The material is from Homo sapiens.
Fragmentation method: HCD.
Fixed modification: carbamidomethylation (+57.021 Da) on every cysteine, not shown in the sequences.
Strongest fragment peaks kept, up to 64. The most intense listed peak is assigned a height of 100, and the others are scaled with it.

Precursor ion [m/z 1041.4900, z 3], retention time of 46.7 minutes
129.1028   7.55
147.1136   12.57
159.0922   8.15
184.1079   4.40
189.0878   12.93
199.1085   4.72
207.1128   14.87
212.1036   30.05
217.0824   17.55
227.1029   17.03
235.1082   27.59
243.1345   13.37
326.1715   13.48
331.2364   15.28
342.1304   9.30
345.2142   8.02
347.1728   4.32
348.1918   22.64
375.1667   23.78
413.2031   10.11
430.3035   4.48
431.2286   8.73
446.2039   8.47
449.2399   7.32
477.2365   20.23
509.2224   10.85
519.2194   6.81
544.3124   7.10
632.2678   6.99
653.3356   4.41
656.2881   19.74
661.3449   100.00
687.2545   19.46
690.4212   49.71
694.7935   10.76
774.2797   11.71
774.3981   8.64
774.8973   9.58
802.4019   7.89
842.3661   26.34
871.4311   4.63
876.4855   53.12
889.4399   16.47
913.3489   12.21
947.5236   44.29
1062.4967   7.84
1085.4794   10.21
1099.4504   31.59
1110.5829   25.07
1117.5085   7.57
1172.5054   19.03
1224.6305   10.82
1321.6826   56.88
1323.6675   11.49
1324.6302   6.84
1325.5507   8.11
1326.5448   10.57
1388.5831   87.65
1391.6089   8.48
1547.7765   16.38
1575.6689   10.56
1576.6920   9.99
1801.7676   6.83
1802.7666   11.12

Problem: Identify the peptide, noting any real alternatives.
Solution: SFLEPLDSPDETEDPEPNYAGEPYVAIK - almost certain, 99%

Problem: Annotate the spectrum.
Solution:
- 129.1028: y1-H2O
- 147.1136: y1
- 184.1079: int(PN-CO)
- 199.1085: int(EP-CO)
- 207.1128: a2
- 212.1036: int(PN)
- 227.1029: int(EP)
- 235.1082: b2
- 243.1345: int(LE)
- 326.1715: int(PLD)
- 331.2364: y3
- 342.1304: int(PDE)
- 348.1918: b3
- 375.1667: int(PNY)
- 413.2031: int(PLDS)
- 430.3035: y4
- 431.2286: int(PYVA)
- 446.2039: int(PNYA)
- 449.2399: a4
- 477.2365: b4
- 544.3124: int(PYVAI)
- 632.2678: int(PNYAGE)
- 661.3449: y12++
- 690.4212: y6
- 774.3981: y14++
- 774.8973: y14++ isotope
- 802.4019: b7
- 871.4311: b8-H2O
- 876.4855: y8
- 889.4399: b8
- 947.5236: y9
- 1110.5829: y10
- 1117.5085: y20++
- 1224.6305: y11
- 1321.6826: y12
- 1547.7765: y14
- 1575.6689: b14
- 1801.7676: b16
- 1802.7666: b16 isotope

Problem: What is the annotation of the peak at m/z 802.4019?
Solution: m/z 802.4019 represents b7, namely the first 7 residues (SFLEPLD), charge 1+.

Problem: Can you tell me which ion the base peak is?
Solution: The ion y12++ accounts for m/z 661.3449: the last 12 residues (PNYAGEPYVAIK), charge 2+.

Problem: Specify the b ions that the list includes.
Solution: b2, b3, b4, b7, b8, b14 and b16.